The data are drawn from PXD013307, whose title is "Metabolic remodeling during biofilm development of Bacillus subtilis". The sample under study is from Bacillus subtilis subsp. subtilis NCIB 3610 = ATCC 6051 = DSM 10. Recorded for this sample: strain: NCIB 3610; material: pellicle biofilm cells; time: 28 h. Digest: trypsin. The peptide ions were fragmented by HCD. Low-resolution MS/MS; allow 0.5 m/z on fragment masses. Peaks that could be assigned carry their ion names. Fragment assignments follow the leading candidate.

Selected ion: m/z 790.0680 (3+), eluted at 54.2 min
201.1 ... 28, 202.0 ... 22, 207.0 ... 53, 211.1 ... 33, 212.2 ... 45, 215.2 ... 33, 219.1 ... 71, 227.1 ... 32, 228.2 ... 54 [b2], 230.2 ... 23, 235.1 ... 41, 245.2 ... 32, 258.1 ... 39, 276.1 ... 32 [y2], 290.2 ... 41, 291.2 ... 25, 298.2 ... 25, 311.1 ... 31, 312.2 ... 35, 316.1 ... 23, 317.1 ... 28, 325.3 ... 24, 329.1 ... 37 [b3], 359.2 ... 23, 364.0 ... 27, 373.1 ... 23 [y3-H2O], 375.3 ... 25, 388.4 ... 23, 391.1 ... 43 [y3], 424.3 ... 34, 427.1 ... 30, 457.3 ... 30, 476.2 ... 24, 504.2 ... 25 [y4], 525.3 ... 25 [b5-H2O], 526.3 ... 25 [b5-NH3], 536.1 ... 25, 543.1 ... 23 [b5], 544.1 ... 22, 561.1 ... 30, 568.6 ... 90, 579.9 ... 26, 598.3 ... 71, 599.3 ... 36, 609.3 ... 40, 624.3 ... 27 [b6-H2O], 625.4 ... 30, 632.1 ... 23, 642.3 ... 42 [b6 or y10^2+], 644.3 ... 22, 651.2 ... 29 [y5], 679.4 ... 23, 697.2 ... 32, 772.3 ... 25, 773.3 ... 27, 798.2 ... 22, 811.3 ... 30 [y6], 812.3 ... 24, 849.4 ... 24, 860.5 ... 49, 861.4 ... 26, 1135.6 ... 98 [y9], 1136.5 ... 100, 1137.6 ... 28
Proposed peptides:
1. VQTITVGTGTQFPNIC[Carbamidomethyl]FIDEK: 0.99
Modified residues: carbamidomethylation on C16
Molecular formula: C105H166N26O34S
Calculated mass: 2367.1780 Da
Error: +1.7 ppm
Share of listed intensity explained: 23%
Bonds covered: 9 of 20
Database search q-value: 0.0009
From protein: L-cystine-binding protein TcyK (tcyK, O34852)
Protein's organism: Bacillus subtilis
Observed mass: 2367.182 Da
Order not shown by the fragments: V1-Q2, I4-T5, V6-F12, P13-I15, E20-K21